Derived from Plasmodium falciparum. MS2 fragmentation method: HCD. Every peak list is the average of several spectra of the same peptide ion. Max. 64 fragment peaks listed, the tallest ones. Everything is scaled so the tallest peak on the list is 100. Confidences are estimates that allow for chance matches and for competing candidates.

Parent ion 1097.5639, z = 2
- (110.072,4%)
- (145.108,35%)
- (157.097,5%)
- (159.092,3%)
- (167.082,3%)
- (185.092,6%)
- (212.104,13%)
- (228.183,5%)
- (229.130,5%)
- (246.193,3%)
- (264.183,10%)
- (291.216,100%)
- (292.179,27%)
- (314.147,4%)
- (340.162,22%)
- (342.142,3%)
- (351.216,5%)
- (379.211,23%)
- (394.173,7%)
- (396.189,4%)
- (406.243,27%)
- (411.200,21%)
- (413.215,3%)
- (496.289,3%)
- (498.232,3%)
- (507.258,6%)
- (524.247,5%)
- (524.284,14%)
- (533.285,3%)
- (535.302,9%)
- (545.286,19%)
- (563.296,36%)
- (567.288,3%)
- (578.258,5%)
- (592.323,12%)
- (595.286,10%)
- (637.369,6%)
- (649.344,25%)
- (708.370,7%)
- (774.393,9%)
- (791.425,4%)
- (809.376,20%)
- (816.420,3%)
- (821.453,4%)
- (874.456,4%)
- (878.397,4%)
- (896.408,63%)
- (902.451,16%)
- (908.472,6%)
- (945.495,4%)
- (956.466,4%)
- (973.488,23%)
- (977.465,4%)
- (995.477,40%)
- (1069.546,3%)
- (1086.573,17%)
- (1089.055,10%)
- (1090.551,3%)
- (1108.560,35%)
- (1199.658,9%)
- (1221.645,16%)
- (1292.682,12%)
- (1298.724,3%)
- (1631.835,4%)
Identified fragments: y1 291.216, y6 896.408, y7 995.477, b4 563.296, y8 1108.560, whole tag 145.108, y2 406.243, b1 292.179, y4 649.344, b8 973.488, b2 379.211, internal PNQ 340.162, internal PNQA 411.200, y5 809.376, b4-H2O 545.286, b9 1086.573, b7 902.451, y9 1221.645, internal PNQAI 524.284, internal PN 212.104, y10 1292.682, y3 592.323, a1 264.183, internal PSPNQA 595.286, p-NH3 2+ 1089.055, a4 535.302, b6 774.393, b10 1199.658, internal SP 185.092, internal PNQAII 637.369, y15 2+ 908.472, internal SP-CO 157.097, internal PSPNQ 524.247, a2 351.216, y13 1631.835, y7-H2O 977.465, b8-NH3 956.466, a8 945.495, y6-H2O 878.397, a7 874.456, internal NQA 314.147, internal PSPN 396.189, b11 1298.724, internal SP-H2O 167.082, b9-NH3 1069.546, y8-H2O 1090.551, y13 2+ 816.420, imm(W) 159.092
Suggested sequence: (+144.10)-FSPSPNQAIIVSC(+57.02)GWDK(+144.10) - almost certain
Calculated mass: 2193.1132 Da
Matched intensity: 91%
Bond coverage: 14 of 16
Stretches of unproven order: P3-S4, P5-N6